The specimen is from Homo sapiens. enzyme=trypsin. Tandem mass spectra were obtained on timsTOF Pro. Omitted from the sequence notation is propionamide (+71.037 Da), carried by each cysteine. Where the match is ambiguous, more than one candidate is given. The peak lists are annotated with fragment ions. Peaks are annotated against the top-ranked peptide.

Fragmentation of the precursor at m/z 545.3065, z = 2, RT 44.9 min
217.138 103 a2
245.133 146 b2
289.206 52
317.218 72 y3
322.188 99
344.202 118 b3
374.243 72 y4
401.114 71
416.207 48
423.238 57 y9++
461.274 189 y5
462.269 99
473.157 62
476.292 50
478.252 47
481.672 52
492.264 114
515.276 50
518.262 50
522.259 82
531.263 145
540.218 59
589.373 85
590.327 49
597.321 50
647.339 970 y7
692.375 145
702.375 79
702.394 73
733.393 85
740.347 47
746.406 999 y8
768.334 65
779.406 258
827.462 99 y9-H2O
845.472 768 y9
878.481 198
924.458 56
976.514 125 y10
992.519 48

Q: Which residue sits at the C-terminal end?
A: Lysine [K].

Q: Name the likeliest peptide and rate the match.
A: LMVVGESGLGK - near certain

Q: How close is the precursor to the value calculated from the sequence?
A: Against the calculated m/z of 545.3023, the error is +7.8 ppm.